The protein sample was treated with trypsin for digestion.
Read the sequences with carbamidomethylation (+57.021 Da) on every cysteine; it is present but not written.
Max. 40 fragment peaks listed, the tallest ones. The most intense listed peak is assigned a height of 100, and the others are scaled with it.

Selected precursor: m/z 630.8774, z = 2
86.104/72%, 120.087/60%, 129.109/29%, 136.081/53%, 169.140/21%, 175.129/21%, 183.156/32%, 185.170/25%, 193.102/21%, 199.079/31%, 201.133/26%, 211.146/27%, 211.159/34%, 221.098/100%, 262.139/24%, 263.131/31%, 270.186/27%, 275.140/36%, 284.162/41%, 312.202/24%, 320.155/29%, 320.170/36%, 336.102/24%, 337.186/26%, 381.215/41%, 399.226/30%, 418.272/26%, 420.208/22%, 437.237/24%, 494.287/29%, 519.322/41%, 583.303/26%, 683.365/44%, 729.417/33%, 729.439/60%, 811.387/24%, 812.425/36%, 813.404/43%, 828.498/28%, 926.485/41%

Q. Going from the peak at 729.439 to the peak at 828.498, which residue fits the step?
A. The observed gap, 99.059, agrees with the residue mass of valine (V), 99.068.

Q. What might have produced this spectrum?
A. YGVLVPITSIAK
How sure: 0.99
Other candidates: n/a

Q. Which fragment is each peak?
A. {"b2": 221.098, "y7": 729.439, "a1": 136.081, "y5": 519.322, "PITS internal": 399.226, "b3": 320.155, "y8": 828.498, "GVL internal": 270.186, "y4": 418.272, "a2": 193.102}

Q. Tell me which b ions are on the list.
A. b2 and b3.

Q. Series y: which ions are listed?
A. y4, y5, y7 and y8.

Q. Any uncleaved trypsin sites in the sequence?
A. Missed sites: 0.